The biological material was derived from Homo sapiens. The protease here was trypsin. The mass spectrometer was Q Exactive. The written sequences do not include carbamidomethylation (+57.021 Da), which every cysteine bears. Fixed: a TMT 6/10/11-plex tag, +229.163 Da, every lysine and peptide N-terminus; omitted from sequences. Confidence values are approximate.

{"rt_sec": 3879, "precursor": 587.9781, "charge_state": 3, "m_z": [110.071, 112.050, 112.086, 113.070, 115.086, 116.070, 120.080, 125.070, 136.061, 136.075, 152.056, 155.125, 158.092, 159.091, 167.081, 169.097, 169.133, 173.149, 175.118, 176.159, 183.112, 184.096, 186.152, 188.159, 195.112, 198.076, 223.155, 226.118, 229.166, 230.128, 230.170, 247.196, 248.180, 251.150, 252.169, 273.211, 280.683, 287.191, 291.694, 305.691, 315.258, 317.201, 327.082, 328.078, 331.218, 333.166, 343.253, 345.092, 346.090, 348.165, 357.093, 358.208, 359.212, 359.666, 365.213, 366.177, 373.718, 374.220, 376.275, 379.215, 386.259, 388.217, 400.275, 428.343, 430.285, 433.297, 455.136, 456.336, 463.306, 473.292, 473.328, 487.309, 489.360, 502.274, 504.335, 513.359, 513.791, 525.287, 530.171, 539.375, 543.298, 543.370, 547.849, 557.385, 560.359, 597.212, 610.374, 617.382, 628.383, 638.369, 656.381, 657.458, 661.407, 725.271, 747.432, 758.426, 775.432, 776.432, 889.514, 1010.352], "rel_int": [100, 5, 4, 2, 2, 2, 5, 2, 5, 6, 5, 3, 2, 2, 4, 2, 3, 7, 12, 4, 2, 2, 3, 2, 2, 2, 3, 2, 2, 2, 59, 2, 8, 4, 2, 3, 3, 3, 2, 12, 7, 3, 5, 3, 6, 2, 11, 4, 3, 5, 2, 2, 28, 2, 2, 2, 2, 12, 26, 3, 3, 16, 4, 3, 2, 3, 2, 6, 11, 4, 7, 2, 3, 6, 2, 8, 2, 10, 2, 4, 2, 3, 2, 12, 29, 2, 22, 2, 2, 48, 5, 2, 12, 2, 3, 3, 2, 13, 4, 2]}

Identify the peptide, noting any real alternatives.
- EPS[Phospho]LHLDTPSK, secure, 99%

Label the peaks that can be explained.
y1 at 376.28, y2 at 463.31, y3 at 560.36, y3^2 at 280.68, y4 at 661.41, y5 at 776.43, y6 at 889.51, y7^2 at 513.79, b1 at 359.21, y5-H2O at 758.43, b3-H3PO4 at 525.29, b4-H3PO4 at 638.37, b5-H3PO4 at 775.43, b5-H3PO4^2 at 388.22, b7-H3PO4^2 at 502.27, a1 at 331.22, int(LH-CO) at 223.16, int(LH) at 251.15, int(HLD) at 366.18, immonium H at 110.07, intact tag at 230.17

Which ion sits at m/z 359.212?
At m/z 359.212: b1, corresponding to the first residue (E), charge 1+.

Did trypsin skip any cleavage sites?
It has none.

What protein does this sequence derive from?
DNA topoisomerase 2-binding protein 1 (TOPBP1, Q92547), residues 815 to 825.